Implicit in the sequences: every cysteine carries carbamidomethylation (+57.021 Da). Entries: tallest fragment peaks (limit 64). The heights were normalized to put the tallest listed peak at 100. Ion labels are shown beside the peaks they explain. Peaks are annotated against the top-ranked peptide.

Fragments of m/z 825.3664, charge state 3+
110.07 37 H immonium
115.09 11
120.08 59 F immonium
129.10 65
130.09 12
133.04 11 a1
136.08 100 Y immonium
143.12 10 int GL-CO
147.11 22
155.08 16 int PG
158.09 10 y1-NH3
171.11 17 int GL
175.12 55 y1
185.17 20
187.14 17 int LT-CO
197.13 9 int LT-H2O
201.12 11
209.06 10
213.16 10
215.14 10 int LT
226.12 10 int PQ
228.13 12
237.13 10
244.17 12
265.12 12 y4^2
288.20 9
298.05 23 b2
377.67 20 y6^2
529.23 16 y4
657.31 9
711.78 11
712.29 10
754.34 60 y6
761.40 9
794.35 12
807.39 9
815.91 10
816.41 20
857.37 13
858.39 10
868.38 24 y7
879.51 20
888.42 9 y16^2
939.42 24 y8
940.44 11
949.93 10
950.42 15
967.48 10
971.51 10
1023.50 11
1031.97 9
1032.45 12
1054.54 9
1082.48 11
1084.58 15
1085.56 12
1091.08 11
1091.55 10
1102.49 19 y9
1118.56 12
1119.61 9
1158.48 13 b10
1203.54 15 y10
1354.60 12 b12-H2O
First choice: CDLCKPGFTGLTYANPQGCHR and a sodium ion in place of a proton (+21.982 Da), position not fixed by the fragments
Assignment confidence: 90%
Precursor neutral mass: 2473.077 Da

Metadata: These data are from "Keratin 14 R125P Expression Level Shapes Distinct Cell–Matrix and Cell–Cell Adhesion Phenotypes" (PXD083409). The sample material stems from Homo sapiens. The enzyme used for digestion was trypsin. The instrument used was Q Exactive HF.